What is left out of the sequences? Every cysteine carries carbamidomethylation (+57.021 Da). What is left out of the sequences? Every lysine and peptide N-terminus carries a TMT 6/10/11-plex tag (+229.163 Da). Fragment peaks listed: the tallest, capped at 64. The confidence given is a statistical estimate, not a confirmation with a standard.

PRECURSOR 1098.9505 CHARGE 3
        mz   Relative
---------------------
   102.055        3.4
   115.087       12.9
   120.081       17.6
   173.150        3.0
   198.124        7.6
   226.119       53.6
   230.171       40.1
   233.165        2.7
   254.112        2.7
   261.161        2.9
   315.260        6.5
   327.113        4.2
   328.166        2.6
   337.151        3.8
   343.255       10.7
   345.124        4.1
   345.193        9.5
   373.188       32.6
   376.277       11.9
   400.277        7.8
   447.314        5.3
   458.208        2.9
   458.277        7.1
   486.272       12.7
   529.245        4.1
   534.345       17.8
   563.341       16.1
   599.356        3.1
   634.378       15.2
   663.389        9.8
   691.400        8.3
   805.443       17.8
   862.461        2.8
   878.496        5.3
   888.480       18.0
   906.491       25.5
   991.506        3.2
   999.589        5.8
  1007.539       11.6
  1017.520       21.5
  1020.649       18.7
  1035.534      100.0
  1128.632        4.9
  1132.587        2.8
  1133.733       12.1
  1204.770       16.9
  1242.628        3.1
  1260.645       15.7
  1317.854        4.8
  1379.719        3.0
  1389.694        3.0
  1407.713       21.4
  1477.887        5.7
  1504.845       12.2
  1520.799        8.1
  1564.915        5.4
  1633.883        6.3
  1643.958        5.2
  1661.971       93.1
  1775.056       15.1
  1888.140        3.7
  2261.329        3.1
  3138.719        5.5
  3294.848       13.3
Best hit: LGYAGNTEPQFIIPSCIAIKESAK
Posterior probability: 99%
Alternative assignments: none found
Modifications: only the fixed ones
Chemical formula: C141[13C]12H247N32[15N]3O42S
Calculated mass: 3293.8302 Da
Error: -0.2 ppm
Intensity explained: 91%
Bond coverage: 23 of 23
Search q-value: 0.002
Source protein: Actin-related protein 3 (ACTR3, P61158)
Residues: 19-42
Neutral mass: 3293.830 Da
Stretches of unproven order: none
Fragment annotation: 376.277: y1 +K, 447.314: y2 +A, 534.345: y3 +S, 663.389: y4 +E, 1020.649: y5 +K, 1133.733: y6 +I, 1204.770: y7 +A, 1317.854: y8 +I, 1477.887: y9 +C, 1564.915: y10 +S, 1661.971: y11 +P, 1775.056: y12 +I, 1888.140: y13 +I, 343.255: b1 +L, 400.277: b2 +G, 563.341: b3 +Y, 634.378: b4 +A, 691.400: b5 +G, 805.443: b6 +N, 906.491: b7 +T, 1035.534: b8 +E, 1132.587: b9 +P, 1260.645: b10 +Q, 1407.713: b11 +F, 1520.799: b12 +I, 1633.883: b13 +I, 1643.958: y11-H2O, 888.480: b7-H2O, 1017.520: b8-H2O, 1242.628: b10-H2O, 1389.694: b11-H2O, 315.260: a1, 878.496: a7, 1007.539: a8, 1379.719: a11, 3294.848: precursor, 198.124: int PQ-CO, 226.119: int PQ, 233.165: int FI-CO, 261.161: int FI, 327.113: int PSC-H2O, 345.124: int PSC, 373.188: int PQF, 458.208: int IPSC, 486.272: int PQFI, 529.245: int PSCIA, 599.356: int PQFII, 102.055: E immonium, 120.081: F immonium, 230.171: tag ion

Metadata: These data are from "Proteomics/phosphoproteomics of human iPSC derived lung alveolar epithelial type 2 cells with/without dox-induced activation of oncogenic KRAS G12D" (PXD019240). Taxon: Homo sapiens. The sample: strain: iPSC line with NKX2-1 GFP and SFTPC tdTomato reporters; material: iPSC-derived alveolar epithelial type 2 cells; genotype: doxycycline-inducible KRAS G12D in AAVS1; extract: whole proteome; tmt mix: doxycycline vs vehicle. For digestion, trypsin was used. Which instrument? Q Exactive HF-X. Processing: isotope clusters collapsed and converted to charge 1; other peaks left as measured.